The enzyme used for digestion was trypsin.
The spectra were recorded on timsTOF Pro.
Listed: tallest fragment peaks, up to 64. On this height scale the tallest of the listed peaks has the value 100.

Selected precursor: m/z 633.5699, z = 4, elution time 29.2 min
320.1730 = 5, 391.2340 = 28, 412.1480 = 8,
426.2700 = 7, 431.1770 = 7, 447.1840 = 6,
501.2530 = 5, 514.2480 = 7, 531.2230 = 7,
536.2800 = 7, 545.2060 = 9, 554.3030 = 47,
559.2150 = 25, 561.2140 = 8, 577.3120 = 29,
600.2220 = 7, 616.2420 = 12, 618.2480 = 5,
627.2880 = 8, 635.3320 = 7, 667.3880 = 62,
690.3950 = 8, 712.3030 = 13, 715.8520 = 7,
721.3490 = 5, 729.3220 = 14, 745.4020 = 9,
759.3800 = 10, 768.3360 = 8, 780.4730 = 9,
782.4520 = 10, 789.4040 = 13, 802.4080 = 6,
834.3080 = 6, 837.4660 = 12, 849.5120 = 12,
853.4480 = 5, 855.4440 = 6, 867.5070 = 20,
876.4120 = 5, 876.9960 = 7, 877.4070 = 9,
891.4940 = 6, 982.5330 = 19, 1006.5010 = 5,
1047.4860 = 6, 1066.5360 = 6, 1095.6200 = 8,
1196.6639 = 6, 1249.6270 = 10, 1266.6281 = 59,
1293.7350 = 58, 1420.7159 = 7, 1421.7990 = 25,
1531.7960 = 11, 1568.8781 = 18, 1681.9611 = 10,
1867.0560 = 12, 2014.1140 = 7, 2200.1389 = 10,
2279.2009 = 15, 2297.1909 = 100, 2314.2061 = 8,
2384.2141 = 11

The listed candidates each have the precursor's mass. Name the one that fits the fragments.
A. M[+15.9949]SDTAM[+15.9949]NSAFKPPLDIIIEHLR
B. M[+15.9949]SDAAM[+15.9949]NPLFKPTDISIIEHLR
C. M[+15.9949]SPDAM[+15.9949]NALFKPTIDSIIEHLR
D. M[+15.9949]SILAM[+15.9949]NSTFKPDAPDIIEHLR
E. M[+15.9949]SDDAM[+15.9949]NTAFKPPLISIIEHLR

Answer C: M[+15.9949]SPDAM[+15.9949]NALFKPTIDSIIEHLR. Counting the matched b and y ions gives 6 for A, 13 for B, 17 for C, 6 for D and 7 for E.

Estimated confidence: very strong
Peak annotations:
y20: 2297.1909
y5: 667.3880
y11: 1293.7350
y4: 554.3030
y12: 1421.7990
y7: 867.5070
y8: 982.5330
y13: 1568.8781
y20-H2O: 2279.2009
internal-PDAM[+15.9949]NA: 616.2420
y16: 1867.0560
y21: 2384.2141
y19: 2200.1389
y14: 1681.9611
y6: 780.4730
internal-PDAM[+15.9949]N: 545.2060
y9: 1095.6200
internal-PTIDS: 514.2480
y15^2+: 876.9960
y10: 1196.6639
b16^2+: 876.4120
Likely also present: EANNFLWPFK/2 at m/z 633.32, with y3 391.2340, y4 577.3120, y5 690.3950, y6 837.4660